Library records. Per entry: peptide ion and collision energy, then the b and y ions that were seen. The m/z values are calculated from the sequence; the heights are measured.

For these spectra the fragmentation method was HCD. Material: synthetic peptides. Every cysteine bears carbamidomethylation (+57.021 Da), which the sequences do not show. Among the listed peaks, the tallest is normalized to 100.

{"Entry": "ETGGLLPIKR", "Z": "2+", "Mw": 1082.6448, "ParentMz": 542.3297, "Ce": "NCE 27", "mass_to_charge": [175.119,231.098,303.214,313.721,345.140,398.774,427.285,458.225,477.808,513.351,571.309,626.435,739.519,796.540,853.562], "intensity": [11,8,3,3,3,6,31,11,28,100,6,39,8,6,33], "annotation": ["y1","b2","y2","y5 2+","b4","y7 2+","y8 2+","b5","y9 2+","y4","b6","y5","y6","y7","y8"]}

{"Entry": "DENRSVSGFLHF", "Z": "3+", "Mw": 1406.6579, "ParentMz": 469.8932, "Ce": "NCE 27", "mass_to_charge": [166.086,245.077,258.114,282.152,301.630,303.145,310.663,351.164,354.179,394.680,416.229,515.221,525.280,563.298,582.301,602.253,620.319,646.823,701.321,707.351,788.353,806.420,845.375,893.452], "intensity": [13,23,7,6,22,59,1,3,20,6,23,10,5,17,72,61,46,7,32,100,3,3,2,2], "annotation": ["y1","b2","b4 2+","y4 2+","b5 2+","y2","y5 2+","b6 2+","y6 2+","b7 2+","y3","b4","y9 2+","y4","y10 2+","b5","y5","y11 2+","b6","y6","b7","y7","b8","y8"]}

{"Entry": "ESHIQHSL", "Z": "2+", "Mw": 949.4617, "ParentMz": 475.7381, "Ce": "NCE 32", "mass_to_charge": [110.071,132.102,217.082,219.134,354.141,356.193,366.675,367.701,410.191,411.217,467.225,484.251,595.283,597.336,732.342,734.394,819.374,821.426], "intensity": [100,16,3,45,40,28,24,35,26,14,43,12,24,19,5,8,3,4], "annotation": ["H immonium","y1","b2","y2","b3","y3","b6 2+","y6 2+","b7 2+","y7 2+","b4","y4","b5","y5","b6","y6","b7","y7"]}

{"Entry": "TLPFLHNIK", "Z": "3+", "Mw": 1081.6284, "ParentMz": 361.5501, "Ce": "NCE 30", "mass_to_charge": [147.113,215.139,256.153,260.197,312.695,374.240,386.229,434.756,511.299,624.383,771.451,868.504], "intensity": [52,42,6,15,7,65,18,62,89,100,94,1], "annotation": ["y1","b2","y4 2+","y2","y5 2+","y3","y6 2+","y7 2+","y4","y5","y6","y7"]}

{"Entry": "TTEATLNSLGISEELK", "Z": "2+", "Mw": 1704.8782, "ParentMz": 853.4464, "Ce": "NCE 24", "mass_to_charge": [147.113,203.103,260.197,332.145,389.239,403.182,504.230,518.282,601.835,605.314,617.314,652.359,687.877,718.398,731.357,752.399,775.420,802.923,818.389,888.504,931.473,975.536,988.495,1089.579,1101.579,1202.663,1303.710,1374.747,1446.696,1503.790,1559.780], "intensity": [11,25,13,23,10,28,20,11,1,69,14,3,3,14,8,11,85,2,8,32,4,54,4,100,5,51,50,28,1,13,1], "annotation": ["y1","b2","y2","b3","y3","b4","b5","y4","y11 2+","y5","b6","y12 2+","y13 2+","y6","b7","y14 2+","y7","y15 2+","b8","y8","b9","y9","b10","y10","b11","y11","y12","y13","b14","y14","b15"]}

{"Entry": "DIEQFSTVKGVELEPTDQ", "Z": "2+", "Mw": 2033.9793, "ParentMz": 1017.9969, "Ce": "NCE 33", "mass_to_charge": [147.076,229.118,262.103,358.161,363.151,460.204,486.219,589.246,633.288,702.330,720.320,821.368,920.436,1105.552,1115.558,1204.621,1333.663,1575.790], "intensity": [18,9,34,8,11,100,9,4,12,1,2,2,2,4,2,3,2,1], "annotation": ["y1","b2","y2","b3","y3","y4","b4","y5","b5","y6","b6","b7","b8","b10","y10","b11","b12","b14"]}